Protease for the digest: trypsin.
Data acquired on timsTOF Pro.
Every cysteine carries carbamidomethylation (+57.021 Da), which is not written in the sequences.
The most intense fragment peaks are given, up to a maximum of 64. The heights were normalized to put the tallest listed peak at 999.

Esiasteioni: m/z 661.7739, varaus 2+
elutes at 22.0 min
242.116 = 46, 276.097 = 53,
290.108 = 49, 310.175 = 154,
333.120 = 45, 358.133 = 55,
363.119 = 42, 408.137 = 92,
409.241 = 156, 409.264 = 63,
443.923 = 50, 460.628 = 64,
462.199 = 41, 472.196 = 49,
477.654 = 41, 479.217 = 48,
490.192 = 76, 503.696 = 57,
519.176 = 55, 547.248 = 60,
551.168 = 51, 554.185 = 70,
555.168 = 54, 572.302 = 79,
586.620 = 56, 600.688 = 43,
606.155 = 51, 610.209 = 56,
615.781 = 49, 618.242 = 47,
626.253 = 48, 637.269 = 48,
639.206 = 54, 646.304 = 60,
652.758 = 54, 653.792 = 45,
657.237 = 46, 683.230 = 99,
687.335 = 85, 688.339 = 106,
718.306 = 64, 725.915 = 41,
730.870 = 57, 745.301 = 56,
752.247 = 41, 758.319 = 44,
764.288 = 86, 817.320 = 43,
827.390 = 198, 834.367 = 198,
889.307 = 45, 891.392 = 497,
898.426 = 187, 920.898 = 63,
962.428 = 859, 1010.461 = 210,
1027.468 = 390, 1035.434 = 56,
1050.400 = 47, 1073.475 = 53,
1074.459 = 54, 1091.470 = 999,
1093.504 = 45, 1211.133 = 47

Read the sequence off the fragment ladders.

Converting the precursor at m/z 661.7739 (2+) to neutral mass gives 1321.533 Da.

y ions: C-terminus first, starting mass water plus a proton (19.018):
y2 310.175: +291.157 = a gap consistent with K + Y
y3 409.241: +99.066 = V
y4 572.302: +163.061 = Y
y5 687.335: +115.033 = D
y6 834.367: +147.032 = M(+15.99)
y7 891.392: +57.025 = G
y8 962.428: +71.036 = A
y9 1091.470: +129.042 = E
Final y -> MH+: 231.07 = a gap consistent with A + C(+57.02)

Result: <gap 231.07>EAGM(ox)DYV<gap 291.157>, incomplete where a mass is shown.

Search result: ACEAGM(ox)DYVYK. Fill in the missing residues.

AC(cam) accounts for the 231.07 gap (calc. 231.068).
YK accounts for the 291.157 gap (calc. 291.158).
Whole peptide: calculated 1321.532 Da, measured 1321.533.

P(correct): 0.99
Peak labels: 1091.47: y9; 962.43: y8; 891.39: y7; 1027.47: y9-CH4SO; 827.39: y7-CH4SO; 834.37: y6; 898.43: y8-CH4SO; 409.24: y3; 310.18: y2; 687.34: y5; 572.30: y4; 652.76: p-H2O^2; 626.25: y10^2; 333.12: a3